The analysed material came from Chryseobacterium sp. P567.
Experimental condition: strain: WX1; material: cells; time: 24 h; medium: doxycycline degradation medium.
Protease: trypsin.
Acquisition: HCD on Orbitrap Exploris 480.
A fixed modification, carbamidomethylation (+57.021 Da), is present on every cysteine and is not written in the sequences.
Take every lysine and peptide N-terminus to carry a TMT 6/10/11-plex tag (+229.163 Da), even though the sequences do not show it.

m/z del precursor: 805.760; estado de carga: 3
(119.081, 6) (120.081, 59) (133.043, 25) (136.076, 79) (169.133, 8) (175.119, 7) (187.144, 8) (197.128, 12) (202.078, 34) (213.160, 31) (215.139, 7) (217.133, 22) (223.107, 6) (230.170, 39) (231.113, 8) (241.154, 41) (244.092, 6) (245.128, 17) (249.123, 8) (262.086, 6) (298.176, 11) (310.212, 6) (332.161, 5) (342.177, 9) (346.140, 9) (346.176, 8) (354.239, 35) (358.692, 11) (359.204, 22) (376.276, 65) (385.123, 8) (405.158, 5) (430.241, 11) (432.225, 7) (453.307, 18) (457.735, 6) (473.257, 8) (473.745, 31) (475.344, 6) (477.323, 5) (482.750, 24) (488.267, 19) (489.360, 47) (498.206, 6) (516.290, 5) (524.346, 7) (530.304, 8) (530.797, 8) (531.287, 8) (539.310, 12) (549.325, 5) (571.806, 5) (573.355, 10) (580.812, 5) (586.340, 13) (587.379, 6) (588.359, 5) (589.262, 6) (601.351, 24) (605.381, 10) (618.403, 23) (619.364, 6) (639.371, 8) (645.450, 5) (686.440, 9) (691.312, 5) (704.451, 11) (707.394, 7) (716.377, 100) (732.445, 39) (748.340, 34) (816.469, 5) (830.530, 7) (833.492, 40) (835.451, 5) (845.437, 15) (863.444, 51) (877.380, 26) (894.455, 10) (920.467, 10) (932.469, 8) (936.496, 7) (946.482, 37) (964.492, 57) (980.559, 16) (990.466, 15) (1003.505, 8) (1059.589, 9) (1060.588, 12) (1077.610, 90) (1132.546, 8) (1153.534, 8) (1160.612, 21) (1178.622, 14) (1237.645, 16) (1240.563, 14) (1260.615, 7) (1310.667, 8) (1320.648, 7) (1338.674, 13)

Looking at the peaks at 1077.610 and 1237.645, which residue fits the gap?
Measured gap 160.035 versus residue mass 160.031: a match to cysteine (C) with carbamidomethylation.

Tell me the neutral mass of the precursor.
Computed: 2414.258 Da. Method: (m/z − 1.00728) × 3.

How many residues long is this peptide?
It contains 17 residues.

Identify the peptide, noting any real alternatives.
GSNIDFTLTCPFTNELK - 0.99

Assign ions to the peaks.
  376.276 y1
  489.360 y2
  618.403 y3
  732.445 y4
  833.492 y5
  980.559 y6
  1077.610 y7
  539.310 y7²⁺
  1237.645 y8
  488.267 b3
  601.351 b4
  716.377 b5
  863.444 b6
  964.492 b7
  1178.622 b9
  816.469 y5-NH3
  1060.588 y7-NH3
  530.304 y7-H2O²⁺
  530.797 y7-NH3²⁺
  845.437 b6-H2O
  946.482 b7-H2O
  1160.612 b9-H2O
  1320.648 b10-H2O
  573.355 a4
  835.451 a6
  936.496 a7
  187.144 int(TL-CO)
  197.128 int(TL-H2O)
  215.139 int(TL)
  217.133 int(PF-CO)
  231.113 int(FT-H2O)
  244.092 int(NE)
  245.128 int(PF)
  249.123 int(FT)
  262.086 int(TC)
  346.176 int(PFT)
  405.158 int(CPF)
  589.262 int(PFTNE)
  120.081 immonium F
  133.043 immonium C(cam)
  230.170 cleaved tag

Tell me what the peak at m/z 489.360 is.
Identity of m/z 489.360: y2 - the last 2 residues (LK), charge 1+.

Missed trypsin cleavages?
None.